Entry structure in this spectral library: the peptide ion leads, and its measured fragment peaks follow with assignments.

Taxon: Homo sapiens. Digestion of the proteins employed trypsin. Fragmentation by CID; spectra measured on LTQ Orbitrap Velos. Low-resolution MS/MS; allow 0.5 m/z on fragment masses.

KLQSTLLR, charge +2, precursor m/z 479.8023
175.19 2 y1
187.16 2
195.08 3
197.15 4
207.24 4
212.20 4
224.28 4 b2-H2O
225.26 4 b2-NH3
240.15 4
242.36 8 b2
286.53 5
288.29 3 y2
296.12 2
309.12 2
334.40 4
341.46 2
343.76 3
350.56 5
352.30 12 b3-H2O
353.48 5
362.14 2
370.34 6 b3
373.39 2
392.67 4
401.35 7 y3
402.41 2 y3 M+1
403.73 4
405.22 4
408.37 3
415.51 3
416.98 3
422.33 3
426.27 3
428.24 2
432.49 3
433.29 2
435.37 6
440.61 2
442.36 2
444.21 2
447.64 4
449.10 3
452.12 6
456.12 5
456.93 4
457.76 9
458.61 2
461.37 7
462.32 11
463.66 14
467.38 2
468.27 8
470.08 10
470.72 15 parent-H2O++
471.62 100
473.25 10
474.27 4
502.44 6 y4
503.53 2 y4 M+1
516.21 2
523.66 3
536.64 3
546.35 3
547.77 5
550.98 3
558.49 3 b5
559.30 3
560.57 2
570.38 2
571.65 3
572.67 2
583.15 3
588.69 2
589.39 34 y5
590.53 14 y5 M+1
601.44 2
607.12 6
639.40 7
654.66 2
671.51 3 b6
674.55 2
681.42 2
683.77 3
688.97 3
698.68 2
699.64 5
700.70 9
717.44 86 y6
718.46 31 y6 M+1
720.59 2
723.94 2
726.99 2
747.73 3
775.51 2
784.75 8 b7
813.60 3
830.55 73 y7
831.69 32 y7 M+1
840.69 3
841.79 2
Probability correct: 99%

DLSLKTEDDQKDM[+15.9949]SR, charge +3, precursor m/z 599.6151
201.04 13 a2
298.10 8 b3-H2O
316.11 5 b3
341.22 5
345.10 7
349.72 15
350.74 13
355.18 4
358.57 4
373.11 6
382.04 64
383.12 16
386.35 4
390.67 15 y6++
409.09 10 y3
411.32 4
428.22 4
429.91 7
448.26 21 y7++
460.24 7
461.48 5
485.02 8
486.30 6
487.24 4
494.45 6
496.28 5
502.65 15
505.74 6 y8++
506.42 6
508.30 4
515.43 6
517.50 10
519.47 12
523.93 70 y13+++ or y4
525.34 9
526.34 5
533.76 6
536.22 6
537.26 4
540.44 7
542.62 6
549.41 4
550.77 6
554.34 6
555.29 8
556.20 8
561.58 54 y14+++
563.11 10
564.30 6
567.35 7
569.20 4
570.04 4
571.18 26
572.58 29
573.50 7
577.52 7
578.61 100
579.99 4
581.31 35
582.36 27
583.51 14
585.30 7
587.29 7
587.91 16
588.53 11
589.24 11
590.25 13
591.19 44
593.71 19 parent-H2O+++
620.85 25 y10++
621.65 15
652.42 13 y5
653.36 9
674.51 5
676.62 4
679.33 5
684.79 10 y11++
685.40 40
694.87 9 b12++
699.37 4
709.65 6
710.64 5
740.39 4
741.50 14 y12++
742.46 8
744.71 5
753.62 14
770.40 5
771.50 4
776.07 7
776.80 6
777.75 5
785.41 61
787.44 8 b7
789.63 8
840.50 4
902.51 9 b8
903.50 6 b8 M+1
1017.51 19 b9
1018.62 13 b9 M+1
Probability correct: 99%

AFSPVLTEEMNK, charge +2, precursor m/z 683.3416
219.22 3 b2
261.25 3 y2
266.34 5
288.28 3
306.08 16 b3
310.16 2
468.18 2
484.35 3 b5-H2O
502.46 6
521.06 5
521.84 3
530.89 75 y9++
536.31 3
540.15 4
545.19 2
556.90 4
561.87 7
564.36 4
565.48 100 y10-H2O++
566.65 3
568.35 3
574.49 76 y10++
575.88 4
577.81 4
584.48 3
585.44 4
587.14 2
597.25 2
615.53 13 b6
616.60 3 b6 M+1
623.88 3
630.61 3
633.20 7
635.28 3
635.96 2
637.04 3
638.48 3
639.50 6
641.42 6
644.35 5
648.19 5
650.27 14 y5
651.16 3 y5 M+1
651.98 5
654.70 3
661.58 2
664.08 5
665.31 12
666.28 10
671.32 5
673.03 5
673.75 5
674.53 89 parent-H2O++
676.21 8
690.35 2
698.42 4 b7-H2O
706.92 2
714.39 3
716.42 6 b7
725.25 3
733.09 3
735.16 3
751.41 31 y6
752.54 13 y6 M+1
757.42 7
758.33 3
762.64 3
778.42 2
783.04 3
791.23 6
797.69 4
808.05 3
815.14 3
823.73 4
827.57 6
832.83 3
836.25 2
843.42 9
845.25 3
845.98 2
846.87 4
858.37 3
864.41 28 y7
865.37 9 y7 M+1
867.61 2
872.41 3
880.03 3
883.96 2
887.86 4
916.53 4
941.40 6
963.62 7
964.74 3
1042.85 2
1060.54 53 y9
1061.57 23 y9 M+1
1062.38 2
1106.74 4
1147.63 20 y10
1148.86 13
Probability correct: 99%

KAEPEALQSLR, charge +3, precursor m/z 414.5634
120.23 6
130.10 4
175.16 13 y1
227.33 3
243.11 11
243.93 6
252.36 16 y4++
260.31 10
267.86 4
272.26 3
284.11 4
287.73 6
288.36 4
300.06 8
302.30 4
306.18 7
308.66 19 y5++
311.47 5
312.30 4
313.85 20 b6++
327.16 16
329.39 5
335.24 4
341.30 4
344.12 6
344.94 10
346.28 6
347.29 6
356.11 6
357.13 7
358.50 5
368.66 5
370.28 46 b7++
371.06 5
373.79 7
375.22 43 y3
376.19 9 y3 M+1
378.03 4
380.79 7
382.05 5
382.78 4
383.70 4
388.61 4
390.54 4
394.77 3
396.04 15
397.22 24
398.33 7
399.23 17
400.88 3
402.25 5
402.92 53
403.63 7
405.02 15
405.81 17
406.80 14
408.58 39
409.42 5
423.40 4
426.22 4 b4
434.25 41 b8++
435.42 5
452.40 5
457.55 8 y8++
466.64 4
469.18 7
476.49 5
477.79 14 b9++
481.17 6
485.35 21 y4-H2O
486.40 8 y4-H2O M+1
487.37 5
492.83 4
500.35 4
503.31 100 y4
504.31 21 y4 M+1
508.94 6
528.89 4
529.67 5
534.84 4
539.31 7
540.42 9
547.07 4
555.34 20 b5
562.58 4
564.00 4
566.57 4
587.52 6
588.40 4
598.41 6
602.49 4
616.40 8 y5
617.45 7
626.33 80 b6
627.37 30 b6 M+1
655.69 3
680.48 4
687.59 5
739.43 15 b7
740.65 5
Probability correct: 99%

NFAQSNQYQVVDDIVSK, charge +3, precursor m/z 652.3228
234.19 10 y2
292.26 12
308.11 8
369.10 13
432.45 7
445.28 7
446.41 10 y4
476.58 9
477.92 7
486.09 15
501.94 8 y9++
505.46 7
533.47 9
537.59 7
541.47 17 b9++
542.42 7
546.52 7
562.34 12
568.44 7
582.70 10
583.77 20
584.88 10
586.61 11
587.64 7
588.47 10
589.34 9
591.09 85 b10++
594.93 12
602.76 13
606.42 7
607.46 9
609.42 12
613.55 7
615.67 12
623.42 10
626.66 34
627.61 10
631.84 14
633.59 8
634.34 12
635.35 22
636.30 16
638.40 12
639.27 9
640.44 32 b11++
641.43 24
643.18 50
643.85 35
645.95 7
674.32 13
676.40 30 y6
677.55 15 y6 M+1
695.92 15
702.82 8
704.44 8 y12++
706.91 7
712.99 12
720.08 11
736.74 8
739.18 16
744.24 7
756.34 11
758.29 7
759.72 9
761.74 9
767.18 9
770.60 9
773.38 20 b7-NH3
775.48 43 y7
776.45 11 y7 M+1
777.78 19
786.28 9
790.53 22 b7
791.78 31
797.42 69
798.24 100
800.15 7
805.56 7
833.51 8
839.21 8
840.26 13
842.63 7
847.81 12 y15++
855.36 10
860.39 12
861.32 10
864.45 21
874.43 16 y8
875.74 9
876.54 10
877.39 12
878.46 7
887.77 9
889.14 7
961.95 9
980.60 12
990.69 8
1011.99 7
1053.33 7
1081.58 12 b9
Probability correct: 99%

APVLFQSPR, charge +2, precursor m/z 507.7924
169.13 7 b2
175.16 9 y1
185.04 9
197.20 5
213.15 24
229.17 5
237.27 4
242.20 5
268.13 15 b3
272.32 9 y2
282.24 4
298.35 7
303.28 15
310.40 5
317.70 4
321.71 8
326.34 4
332.28 5
350.22 16
353.33 24
354.42 6
355.11 19
359.10 27 y3
360.07 6 y3 M+1
373.18 15
374.77 5
381.40 15 b4
393.82 69
401.34 31
415.07 4
416.47 17
417.53 6
424.04 8 y7++
434.15 4
442.75 12
447.47 10
451.33 44
452.10 9
454.19 10
457.29 5
460.20 4
463.25 7
464.09 4
469.34 7 y4-H2O
472.45 72 y8++
482.51 4
484.51 4
486.30 22
487.27 35 y4
488.00 5
488.90 6
489.73 4
490.44 15
496.58 4
498.69 40 parent-H2O++
499.38 34
500.53 7
501.38 4
524.48 4
528.40 8 b5
529.37 33
530.52 16
547.78 5
560.37 19
561.59 6
567.55 5
583.12 7
599.49 11
605.00 5
606.70 4
609.28 11
611.25 7
628.21 5
634.37 100 y5
635.30 24 y5 M+1
636.67 8
642.59 6
645.32 4
646.00 16
646.69 11
647.47 5
656.59 15
666.06 4
686.47 4
688.59 21
689.61 9
699.60 11
700.62 8
743.54 7 b7
747.42 68 y6
748.55 24 y6 M+1
749.61 4
786.39 6
801.48 58
802.69 20
803.58 9
846.73 18
847.61 7
865.94 4
901.68 5
Probability correct: 90%